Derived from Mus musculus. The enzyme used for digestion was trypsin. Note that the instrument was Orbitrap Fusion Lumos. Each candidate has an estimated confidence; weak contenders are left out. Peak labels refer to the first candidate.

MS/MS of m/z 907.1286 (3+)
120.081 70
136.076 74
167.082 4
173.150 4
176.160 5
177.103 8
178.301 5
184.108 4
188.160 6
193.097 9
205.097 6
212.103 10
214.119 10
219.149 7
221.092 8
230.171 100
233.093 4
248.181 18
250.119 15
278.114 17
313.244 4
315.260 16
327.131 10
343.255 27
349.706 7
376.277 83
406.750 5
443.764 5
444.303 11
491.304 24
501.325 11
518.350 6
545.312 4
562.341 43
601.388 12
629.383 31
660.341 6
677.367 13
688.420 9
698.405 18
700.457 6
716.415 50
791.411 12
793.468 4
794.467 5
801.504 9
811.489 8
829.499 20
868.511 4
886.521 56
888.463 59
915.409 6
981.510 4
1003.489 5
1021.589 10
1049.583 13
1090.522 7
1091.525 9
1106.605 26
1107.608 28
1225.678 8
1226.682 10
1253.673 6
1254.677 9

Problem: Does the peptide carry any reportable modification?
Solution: Yes. Reportable: a TMT 6/10/11-plex tag on the N-terminus and a TMT 6/10/11-plex tag on K21.

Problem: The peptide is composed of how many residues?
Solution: Residues: 21.

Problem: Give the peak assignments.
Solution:
376.277,y1
491.304,y2
562.341,y3
677.367,y4
791.411,y5
888.463,y6
1003.489,y7
1090.522,y8
343.255,b1
444.303,b2
501.325,b3
629.383,b4
716.415,b5
829.499,b6
886.521,b7
1049.583,b8
1106.605,b9
1253.673,b10
545.312,y3-NH3
660.341,y4-NH3
698.405,b5-H2O
811.489,b6-H2O
868.511,b7-H2O
315.260,a1
601.388,a4
688.420,a5
801.504,a6
1021.589,a8
1225.678,a10
177.103,int GF-CO
184.108,int PN-CO
193.097,int GY-CO
205.097,int GF
212.103,int PN
214.119,int VN
221.092,int GY
250.119,int NY-CO
278.114,int NY
327.131,int DPN
120.081,imm(F)
136.076,imm(Y)
230.171,whole tag
1107.608,b9 13C
1226.682,a10 13C

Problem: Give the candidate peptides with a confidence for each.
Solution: (+229.16)-ITGQSLGYGFVNYSDPNDADK(+229.16), high

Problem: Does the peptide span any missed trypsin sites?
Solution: No missed cleavages.